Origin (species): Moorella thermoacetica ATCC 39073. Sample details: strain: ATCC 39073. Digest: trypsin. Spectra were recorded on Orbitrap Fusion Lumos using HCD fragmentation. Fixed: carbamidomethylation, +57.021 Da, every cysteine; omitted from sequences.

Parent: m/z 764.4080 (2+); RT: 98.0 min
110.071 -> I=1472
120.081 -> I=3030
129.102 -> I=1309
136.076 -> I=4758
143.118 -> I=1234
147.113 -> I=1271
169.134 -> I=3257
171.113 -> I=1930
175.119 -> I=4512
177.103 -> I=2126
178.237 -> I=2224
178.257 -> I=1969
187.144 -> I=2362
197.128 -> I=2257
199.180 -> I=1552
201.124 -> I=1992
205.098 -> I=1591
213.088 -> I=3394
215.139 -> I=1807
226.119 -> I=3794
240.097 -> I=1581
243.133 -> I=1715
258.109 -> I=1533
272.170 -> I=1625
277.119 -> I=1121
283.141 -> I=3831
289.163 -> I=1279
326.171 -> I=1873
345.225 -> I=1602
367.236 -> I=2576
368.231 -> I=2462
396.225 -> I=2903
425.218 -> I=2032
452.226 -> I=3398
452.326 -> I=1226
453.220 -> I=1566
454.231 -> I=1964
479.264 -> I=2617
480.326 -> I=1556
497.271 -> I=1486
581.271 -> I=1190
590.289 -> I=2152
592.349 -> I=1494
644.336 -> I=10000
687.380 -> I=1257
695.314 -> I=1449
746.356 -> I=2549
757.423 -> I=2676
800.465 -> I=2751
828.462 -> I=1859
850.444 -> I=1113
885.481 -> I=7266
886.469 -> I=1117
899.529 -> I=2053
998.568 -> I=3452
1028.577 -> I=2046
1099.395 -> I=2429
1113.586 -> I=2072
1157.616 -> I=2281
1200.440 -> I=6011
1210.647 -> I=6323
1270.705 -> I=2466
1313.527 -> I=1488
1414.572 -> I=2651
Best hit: EQLEEVLNSLTPR
Posterior probability: 90%
Next best: -
Formula: C65H110N18O24; Theoretical neutral mass: 1526.7940 Da; Error: +4.8 ppm; Matched intensity: 14%; Cleavages seen: 8 of 12; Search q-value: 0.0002; Neutral mass: 1526.801 Da
Annotation: 175.12 y1, 240.10 b2-18, 258.11 b2, 272.17 y2, 687.38 y6, 800.47 y7, 899.53 y8, 1028.58 y9, 1157.62 y10, 1270.71 y11